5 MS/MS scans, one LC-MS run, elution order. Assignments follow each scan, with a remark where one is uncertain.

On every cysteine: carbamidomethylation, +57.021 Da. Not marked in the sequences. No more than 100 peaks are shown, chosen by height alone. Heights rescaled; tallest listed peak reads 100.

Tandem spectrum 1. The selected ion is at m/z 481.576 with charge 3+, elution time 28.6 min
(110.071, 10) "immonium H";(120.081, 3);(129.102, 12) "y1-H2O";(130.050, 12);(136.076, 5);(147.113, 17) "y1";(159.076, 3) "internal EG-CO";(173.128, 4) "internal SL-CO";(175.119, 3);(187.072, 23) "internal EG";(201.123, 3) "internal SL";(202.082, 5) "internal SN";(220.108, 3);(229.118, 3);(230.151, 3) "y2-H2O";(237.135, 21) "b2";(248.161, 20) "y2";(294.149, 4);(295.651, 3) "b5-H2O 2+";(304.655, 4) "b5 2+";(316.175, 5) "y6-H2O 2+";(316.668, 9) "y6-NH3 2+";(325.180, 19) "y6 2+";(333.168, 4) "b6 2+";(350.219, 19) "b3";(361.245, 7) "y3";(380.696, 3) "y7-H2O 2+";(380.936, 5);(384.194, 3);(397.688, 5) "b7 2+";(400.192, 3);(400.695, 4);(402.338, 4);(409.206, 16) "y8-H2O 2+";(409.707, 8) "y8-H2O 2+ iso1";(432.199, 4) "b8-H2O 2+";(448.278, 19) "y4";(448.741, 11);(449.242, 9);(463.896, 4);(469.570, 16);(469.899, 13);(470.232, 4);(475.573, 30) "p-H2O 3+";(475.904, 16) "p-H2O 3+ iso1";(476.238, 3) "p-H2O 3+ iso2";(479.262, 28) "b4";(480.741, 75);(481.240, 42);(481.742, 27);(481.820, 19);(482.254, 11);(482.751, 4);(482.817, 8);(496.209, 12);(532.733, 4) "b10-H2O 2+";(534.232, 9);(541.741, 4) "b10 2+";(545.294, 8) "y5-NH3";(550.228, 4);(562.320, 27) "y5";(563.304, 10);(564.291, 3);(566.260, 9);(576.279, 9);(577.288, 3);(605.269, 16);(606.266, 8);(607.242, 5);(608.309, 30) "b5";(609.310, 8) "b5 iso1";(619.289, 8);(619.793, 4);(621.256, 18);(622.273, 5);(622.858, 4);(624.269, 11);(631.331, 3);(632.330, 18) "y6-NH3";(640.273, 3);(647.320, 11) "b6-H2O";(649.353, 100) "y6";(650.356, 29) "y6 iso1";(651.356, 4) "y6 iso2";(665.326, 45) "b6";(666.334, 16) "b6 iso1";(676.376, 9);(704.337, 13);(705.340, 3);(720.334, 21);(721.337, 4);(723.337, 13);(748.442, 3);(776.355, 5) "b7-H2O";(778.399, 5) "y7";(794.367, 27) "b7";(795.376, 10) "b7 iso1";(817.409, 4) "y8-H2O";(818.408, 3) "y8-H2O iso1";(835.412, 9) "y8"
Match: VHLEEGESNSLTK [almost certain, 98%]
Monoisotopic mass: 1441.7049 Da
Intensity explained: 58%
Bonds covered: 11 of 12
Residues whose order the peaks leave open: V1-H2

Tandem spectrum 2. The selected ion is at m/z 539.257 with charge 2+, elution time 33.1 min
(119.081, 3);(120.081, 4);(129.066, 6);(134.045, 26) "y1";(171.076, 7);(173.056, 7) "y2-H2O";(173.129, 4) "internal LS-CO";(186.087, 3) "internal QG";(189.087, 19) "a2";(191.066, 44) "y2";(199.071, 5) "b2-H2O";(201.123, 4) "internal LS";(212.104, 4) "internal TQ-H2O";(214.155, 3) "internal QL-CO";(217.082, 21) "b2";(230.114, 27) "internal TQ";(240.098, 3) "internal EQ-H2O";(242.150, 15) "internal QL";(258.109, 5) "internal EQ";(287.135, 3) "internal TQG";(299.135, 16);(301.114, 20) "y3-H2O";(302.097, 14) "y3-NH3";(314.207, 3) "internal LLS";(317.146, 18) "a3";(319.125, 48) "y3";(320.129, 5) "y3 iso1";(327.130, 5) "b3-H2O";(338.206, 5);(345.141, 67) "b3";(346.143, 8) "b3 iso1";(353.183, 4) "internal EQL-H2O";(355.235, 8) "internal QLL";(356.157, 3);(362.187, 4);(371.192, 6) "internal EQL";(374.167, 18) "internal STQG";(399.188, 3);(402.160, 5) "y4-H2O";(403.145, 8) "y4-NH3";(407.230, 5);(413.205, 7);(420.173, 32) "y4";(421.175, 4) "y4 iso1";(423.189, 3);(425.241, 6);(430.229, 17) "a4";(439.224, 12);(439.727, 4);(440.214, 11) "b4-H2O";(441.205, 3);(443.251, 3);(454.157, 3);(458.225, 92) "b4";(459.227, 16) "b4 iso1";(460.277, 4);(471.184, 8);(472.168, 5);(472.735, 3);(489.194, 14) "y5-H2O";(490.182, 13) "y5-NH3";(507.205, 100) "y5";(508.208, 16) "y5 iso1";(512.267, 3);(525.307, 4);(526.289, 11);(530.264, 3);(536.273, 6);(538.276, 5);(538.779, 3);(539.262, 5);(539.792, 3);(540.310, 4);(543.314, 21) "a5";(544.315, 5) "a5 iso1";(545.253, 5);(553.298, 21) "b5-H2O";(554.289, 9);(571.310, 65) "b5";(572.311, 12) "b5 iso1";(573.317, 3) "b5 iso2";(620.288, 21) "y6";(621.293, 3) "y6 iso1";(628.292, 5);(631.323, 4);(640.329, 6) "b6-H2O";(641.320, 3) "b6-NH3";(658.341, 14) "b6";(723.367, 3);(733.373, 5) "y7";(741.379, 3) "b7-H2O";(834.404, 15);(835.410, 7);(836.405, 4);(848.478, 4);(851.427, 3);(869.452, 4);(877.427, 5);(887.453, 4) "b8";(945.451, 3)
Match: SEQLLSTQGD [almost certain, 99%]
Monoisotopic mass: 1076.4986 Da
Intensity explained: 80%
Bonds covered: 8 of 9
Residues whose order the peaks leave open: S1-E2

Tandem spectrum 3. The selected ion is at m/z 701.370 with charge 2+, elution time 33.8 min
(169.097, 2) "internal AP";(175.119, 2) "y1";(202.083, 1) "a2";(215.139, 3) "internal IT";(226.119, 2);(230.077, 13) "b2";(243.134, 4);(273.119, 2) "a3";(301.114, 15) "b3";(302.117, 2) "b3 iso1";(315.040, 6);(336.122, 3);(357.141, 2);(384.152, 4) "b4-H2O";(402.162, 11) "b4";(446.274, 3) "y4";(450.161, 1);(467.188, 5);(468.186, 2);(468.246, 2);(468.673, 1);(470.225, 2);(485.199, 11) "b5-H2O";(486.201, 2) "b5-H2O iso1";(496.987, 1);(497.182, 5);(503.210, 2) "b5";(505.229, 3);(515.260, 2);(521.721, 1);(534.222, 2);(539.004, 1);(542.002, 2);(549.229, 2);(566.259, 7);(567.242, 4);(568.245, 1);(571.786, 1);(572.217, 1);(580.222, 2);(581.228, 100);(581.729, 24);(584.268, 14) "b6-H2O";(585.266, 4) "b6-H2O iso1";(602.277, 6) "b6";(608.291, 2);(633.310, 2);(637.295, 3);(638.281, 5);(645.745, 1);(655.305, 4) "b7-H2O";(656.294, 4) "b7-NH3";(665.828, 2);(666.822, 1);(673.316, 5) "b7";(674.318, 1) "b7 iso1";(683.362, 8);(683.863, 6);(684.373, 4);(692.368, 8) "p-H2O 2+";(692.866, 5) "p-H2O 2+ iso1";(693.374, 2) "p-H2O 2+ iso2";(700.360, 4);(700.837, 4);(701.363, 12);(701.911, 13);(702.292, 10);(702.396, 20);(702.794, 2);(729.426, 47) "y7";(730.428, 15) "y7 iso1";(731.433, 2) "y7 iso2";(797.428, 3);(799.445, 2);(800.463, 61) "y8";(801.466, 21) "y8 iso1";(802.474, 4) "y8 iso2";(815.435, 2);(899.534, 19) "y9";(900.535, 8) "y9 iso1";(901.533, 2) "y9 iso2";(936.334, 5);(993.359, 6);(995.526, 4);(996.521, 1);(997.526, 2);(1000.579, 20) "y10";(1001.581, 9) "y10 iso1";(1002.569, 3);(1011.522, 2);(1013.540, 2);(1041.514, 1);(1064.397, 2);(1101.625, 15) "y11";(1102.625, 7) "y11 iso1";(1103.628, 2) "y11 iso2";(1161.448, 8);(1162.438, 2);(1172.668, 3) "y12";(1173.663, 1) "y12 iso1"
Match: N[+0.9840]NATTVAPSVGITR [about even, 55%]; NN[+0.9840]ATTVAPSVGITR [about even, 40%]

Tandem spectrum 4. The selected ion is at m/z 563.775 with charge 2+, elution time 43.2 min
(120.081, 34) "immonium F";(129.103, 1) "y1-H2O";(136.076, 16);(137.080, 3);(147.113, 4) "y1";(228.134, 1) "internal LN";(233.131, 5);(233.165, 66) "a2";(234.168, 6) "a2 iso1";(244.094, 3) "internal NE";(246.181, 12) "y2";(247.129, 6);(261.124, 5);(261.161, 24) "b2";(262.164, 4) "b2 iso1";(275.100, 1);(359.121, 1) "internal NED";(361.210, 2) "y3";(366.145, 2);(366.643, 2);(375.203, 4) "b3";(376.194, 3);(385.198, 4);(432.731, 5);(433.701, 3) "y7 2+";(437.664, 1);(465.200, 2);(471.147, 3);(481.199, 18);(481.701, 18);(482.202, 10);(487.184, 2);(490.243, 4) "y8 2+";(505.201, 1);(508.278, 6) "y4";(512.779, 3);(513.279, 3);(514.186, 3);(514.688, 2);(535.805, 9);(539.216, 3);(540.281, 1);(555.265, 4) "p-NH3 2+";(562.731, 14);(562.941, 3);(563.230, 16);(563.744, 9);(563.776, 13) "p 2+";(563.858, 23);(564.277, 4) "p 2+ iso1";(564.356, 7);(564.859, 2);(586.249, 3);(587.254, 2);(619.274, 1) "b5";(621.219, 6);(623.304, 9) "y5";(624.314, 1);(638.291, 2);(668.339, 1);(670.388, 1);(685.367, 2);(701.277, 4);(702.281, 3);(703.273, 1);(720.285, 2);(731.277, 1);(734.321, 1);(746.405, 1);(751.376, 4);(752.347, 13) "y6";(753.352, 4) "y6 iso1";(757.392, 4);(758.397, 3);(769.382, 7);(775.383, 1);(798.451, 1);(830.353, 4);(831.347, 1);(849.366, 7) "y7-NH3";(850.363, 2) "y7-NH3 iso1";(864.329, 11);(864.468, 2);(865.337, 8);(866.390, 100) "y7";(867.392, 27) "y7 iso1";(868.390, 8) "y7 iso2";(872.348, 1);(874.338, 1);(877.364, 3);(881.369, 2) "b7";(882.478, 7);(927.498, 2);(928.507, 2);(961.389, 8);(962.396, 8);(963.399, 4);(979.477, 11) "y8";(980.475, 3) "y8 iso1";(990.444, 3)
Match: FLNEDFDVK [almost certain, 99%]
Monoisotopic mass: 1125.5342 Da
Intensity explained: 54%
Bonds covered: 8 of 8
Residues whose order the peaks leave open: none

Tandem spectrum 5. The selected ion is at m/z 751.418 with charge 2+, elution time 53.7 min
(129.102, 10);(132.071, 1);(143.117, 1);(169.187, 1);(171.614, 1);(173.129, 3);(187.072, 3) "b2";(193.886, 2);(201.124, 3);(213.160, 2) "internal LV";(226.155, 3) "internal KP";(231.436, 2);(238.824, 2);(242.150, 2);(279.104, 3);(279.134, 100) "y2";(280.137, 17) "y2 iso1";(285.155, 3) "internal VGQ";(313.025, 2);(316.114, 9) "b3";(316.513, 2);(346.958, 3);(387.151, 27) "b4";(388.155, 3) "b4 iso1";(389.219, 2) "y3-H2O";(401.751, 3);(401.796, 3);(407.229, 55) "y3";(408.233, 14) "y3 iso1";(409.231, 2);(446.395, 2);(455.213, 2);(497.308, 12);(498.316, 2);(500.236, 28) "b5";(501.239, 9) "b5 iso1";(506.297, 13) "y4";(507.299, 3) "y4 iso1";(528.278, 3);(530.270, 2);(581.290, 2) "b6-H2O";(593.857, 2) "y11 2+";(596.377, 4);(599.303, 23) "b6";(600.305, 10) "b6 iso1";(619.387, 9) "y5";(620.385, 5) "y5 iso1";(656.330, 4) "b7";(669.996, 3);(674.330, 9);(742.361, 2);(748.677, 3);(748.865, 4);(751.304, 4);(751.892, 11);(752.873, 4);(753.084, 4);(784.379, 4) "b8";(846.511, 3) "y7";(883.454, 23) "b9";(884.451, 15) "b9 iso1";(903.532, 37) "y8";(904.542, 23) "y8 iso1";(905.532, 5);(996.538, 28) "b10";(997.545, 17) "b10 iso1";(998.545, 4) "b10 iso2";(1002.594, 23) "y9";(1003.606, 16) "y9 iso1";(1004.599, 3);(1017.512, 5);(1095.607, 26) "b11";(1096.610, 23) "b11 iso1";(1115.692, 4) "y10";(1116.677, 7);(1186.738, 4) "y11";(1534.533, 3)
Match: DAEALVGQVLVKPY [almost certain, 99%]
Monoisotopic mass: 1500.8188 Da
Intensity explained: 81%
Bonds covered: 11 of 13
Residues whose order the peaks leave open: D1-A2, P13-Y14

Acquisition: Material from Homo sapiens was analysed. Fragmentation was done with HCD.